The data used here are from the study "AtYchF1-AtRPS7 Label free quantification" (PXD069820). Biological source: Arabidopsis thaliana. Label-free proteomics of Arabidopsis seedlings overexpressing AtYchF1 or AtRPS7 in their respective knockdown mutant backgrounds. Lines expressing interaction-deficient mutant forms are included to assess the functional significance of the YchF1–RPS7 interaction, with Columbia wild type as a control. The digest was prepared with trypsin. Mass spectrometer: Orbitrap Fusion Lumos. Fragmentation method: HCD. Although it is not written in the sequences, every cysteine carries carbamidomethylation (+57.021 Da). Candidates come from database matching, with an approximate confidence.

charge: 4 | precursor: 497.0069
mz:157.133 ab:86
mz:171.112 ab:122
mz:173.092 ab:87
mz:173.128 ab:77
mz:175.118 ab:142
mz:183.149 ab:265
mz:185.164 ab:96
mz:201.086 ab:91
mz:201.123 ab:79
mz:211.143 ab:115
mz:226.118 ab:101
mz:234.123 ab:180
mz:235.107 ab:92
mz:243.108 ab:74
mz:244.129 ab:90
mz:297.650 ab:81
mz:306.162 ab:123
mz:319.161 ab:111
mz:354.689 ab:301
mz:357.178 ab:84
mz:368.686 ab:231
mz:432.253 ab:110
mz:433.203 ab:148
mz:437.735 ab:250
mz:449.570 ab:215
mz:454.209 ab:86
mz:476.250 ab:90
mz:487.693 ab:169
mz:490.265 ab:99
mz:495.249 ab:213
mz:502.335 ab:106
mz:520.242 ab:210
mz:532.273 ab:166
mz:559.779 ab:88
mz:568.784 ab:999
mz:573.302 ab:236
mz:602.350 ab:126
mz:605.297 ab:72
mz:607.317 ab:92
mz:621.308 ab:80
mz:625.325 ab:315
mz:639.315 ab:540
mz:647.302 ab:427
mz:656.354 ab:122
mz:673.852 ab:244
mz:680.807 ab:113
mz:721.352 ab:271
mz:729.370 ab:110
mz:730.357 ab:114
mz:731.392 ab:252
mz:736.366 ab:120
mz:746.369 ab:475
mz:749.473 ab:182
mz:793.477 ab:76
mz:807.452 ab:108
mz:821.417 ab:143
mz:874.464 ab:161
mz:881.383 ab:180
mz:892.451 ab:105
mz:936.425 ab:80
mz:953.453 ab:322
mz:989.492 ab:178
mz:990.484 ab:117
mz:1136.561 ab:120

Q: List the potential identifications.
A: FKAEYPIFDKVDVNGDK, 99%

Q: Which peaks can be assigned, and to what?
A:
ion	m/z
y3	319.161
y4	433.203
y5	532.273
y6	647.302
y7	746.369
y8	874.464
y8^2	437.735
y9	989.492
y9^2	495.249
y10	1136.561
y10^2	568.784
y11^2	625.325
y12^2	673.852
y12^3	449.570
b4	476.250
b5	639.315
b6	736.366
b6^2	368.686
y2-18	244.129
y10-18^2	559.779
b5-18	621.308
internal AE-28	173.092
internal PI-28	183.149
internal AE	201.086
internal PI	211.143
internal FDKV	490.265

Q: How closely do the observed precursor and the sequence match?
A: The mass error is +2.2 ppm, as the calculated m/z is 497.0058.